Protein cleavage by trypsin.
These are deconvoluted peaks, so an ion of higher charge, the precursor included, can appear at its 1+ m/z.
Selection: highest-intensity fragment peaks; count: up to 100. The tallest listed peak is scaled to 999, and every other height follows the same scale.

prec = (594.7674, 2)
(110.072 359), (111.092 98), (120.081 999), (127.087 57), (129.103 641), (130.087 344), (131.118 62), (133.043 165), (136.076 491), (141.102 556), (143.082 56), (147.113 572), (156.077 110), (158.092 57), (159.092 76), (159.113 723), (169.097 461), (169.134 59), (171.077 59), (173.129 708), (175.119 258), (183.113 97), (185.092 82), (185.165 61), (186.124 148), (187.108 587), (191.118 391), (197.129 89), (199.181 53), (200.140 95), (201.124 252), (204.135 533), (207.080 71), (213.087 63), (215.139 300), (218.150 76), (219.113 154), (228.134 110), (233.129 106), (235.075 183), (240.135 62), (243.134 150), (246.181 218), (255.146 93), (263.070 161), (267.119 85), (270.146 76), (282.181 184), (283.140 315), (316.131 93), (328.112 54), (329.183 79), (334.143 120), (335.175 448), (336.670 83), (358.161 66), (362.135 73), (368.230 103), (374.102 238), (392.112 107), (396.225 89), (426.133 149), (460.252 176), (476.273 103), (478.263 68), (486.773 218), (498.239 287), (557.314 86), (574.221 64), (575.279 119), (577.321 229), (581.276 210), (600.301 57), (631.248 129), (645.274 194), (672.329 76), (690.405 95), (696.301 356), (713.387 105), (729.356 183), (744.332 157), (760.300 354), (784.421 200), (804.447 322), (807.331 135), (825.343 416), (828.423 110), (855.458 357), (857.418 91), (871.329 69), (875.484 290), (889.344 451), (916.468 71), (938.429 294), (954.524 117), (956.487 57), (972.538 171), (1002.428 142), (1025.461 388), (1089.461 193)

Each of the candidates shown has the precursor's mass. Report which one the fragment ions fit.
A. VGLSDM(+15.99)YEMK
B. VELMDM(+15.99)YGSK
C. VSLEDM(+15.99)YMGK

Best fit: C

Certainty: 0.99
Peaks accounted for: 159.113 (a2), 129.103 (y1-H2O), 187.108 (b2), 147.113 (y1), 204.135 (y2), 136.076 (imm Y), 169.097 (b2-H2O), 889.344 (y7), 335.175 (y3), 825.343 (y7-CH4SO), 1025.461 (y9-CH4SO), 696.301 (y6-CH4SO), 760.300 (y6), 130.087 (y1-NH3), 938.429 (y8-CH4SO), 498.239 (y4), 374.102 (internal EDM(+15.99)-H2O), 581.276 (y5-CH4SO), 645.274 (y5), 1089.461 (y9), 282.181 (b3-H2O), 426.133 (internal DM(+15.99)Y), 186.124 (y2-H2O), 1002.428 (y8), 392.112 (internal EDM(+15.99)), 871.329 (y7-H2O), 358.161 (internal LED)